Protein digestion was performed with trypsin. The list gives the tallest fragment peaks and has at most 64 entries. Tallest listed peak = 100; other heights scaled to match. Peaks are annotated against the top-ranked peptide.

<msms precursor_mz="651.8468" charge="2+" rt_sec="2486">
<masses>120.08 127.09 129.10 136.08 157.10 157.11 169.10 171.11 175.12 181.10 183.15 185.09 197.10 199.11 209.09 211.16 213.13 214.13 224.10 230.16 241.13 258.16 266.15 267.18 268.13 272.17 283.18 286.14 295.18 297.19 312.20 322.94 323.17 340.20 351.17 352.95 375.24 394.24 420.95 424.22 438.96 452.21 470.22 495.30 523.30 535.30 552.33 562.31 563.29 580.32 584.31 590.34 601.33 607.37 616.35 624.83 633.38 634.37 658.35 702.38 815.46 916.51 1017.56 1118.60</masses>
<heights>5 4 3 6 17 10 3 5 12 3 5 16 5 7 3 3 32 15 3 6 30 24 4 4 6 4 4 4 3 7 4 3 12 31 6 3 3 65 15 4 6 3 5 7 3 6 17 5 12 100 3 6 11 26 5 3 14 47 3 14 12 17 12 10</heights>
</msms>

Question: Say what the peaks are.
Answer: y1 = 175.12, y3 = 375.24, y7 = 815.46, y8 = 916.51, y9 = 1017.56, y10 = 1118.60, b2 = 185.09, b3 = 286.14, b6 = 601.33, b7 = 702.38, y1-18 = 157.11, y5-17 = 584.31, b3-18 = 268.13, b5-18 = 470.22, a2 = 157.10

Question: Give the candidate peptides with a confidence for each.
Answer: SPTTTITPETVR, probability 99%

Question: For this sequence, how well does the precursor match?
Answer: Since the calculated m/z is 651.8486, the error works out to -2.8 ppm.

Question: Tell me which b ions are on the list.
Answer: b2, b3, b6 and b7.

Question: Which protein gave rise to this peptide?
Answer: Hydroxysteroid dehydrogenase 4 (PTSG_04583, F2U7V0, Salpingoeca rosetta), residues 260 to 271.

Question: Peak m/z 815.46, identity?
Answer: m/z 815.46 is labelled y7, which refers to the last 7 residues (ITPETVR), charge 1+.